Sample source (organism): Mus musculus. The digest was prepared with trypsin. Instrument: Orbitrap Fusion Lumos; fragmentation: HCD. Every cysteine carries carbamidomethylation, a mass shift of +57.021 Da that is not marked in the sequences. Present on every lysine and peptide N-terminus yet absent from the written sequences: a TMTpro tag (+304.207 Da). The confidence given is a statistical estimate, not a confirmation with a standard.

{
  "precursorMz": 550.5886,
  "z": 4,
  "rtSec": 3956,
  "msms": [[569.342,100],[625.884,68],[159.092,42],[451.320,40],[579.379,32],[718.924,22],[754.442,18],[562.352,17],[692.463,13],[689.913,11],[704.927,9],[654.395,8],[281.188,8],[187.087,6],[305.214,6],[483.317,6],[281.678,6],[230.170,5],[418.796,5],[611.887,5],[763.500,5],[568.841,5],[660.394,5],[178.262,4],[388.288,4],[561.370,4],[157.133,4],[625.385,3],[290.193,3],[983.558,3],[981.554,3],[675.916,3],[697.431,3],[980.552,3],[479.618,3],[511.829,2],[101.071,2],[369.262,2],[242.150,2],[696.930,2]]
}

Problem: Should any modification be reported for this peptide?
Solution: Modifications to report: none.

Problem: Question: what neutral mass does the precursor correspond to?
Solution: From (m/z − 1.00728) × 4 we get 2198.325 Da.

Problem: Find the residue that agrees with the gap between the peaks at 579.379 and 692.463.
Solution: The spacing comes out at 113.084. That corresponds to leucine or isoleucine (L/I), residue mass 113.084.

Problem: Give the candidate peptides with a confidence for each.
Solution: KVEGDIWALQK
Certainty: 99%

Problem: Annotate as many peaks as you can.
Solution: y1 at 451.320; y2 at 579.379; y2^2+ at 290.193; y3 at 692.463; y4 at 763.500; b1^2+ at 369.262; b2^2+ at 418.796; b3^2+ at 483.317; b4^2+ at 511.829; b5^2+ at 569.342; b6^2+ at 625.884; b7^2+ at 718.924; b8^2+ at 754.442; y2-H2O at 561.370; y2-NH3 at 562.352; y2-NH3^2+ at 281.678; int. LQ at 242.150; immonium Q at 101.071; immonium W at 159.092; tag ion at 305.214

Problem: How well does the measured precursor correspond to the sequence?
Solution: The theoretical m/z is 550.5884, which gives an error of +0.4 ppm.

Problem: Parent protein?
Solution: Large ribosomal subunit protein mL49 (Mrpl49, Q9CQ40), residues 112 to 122.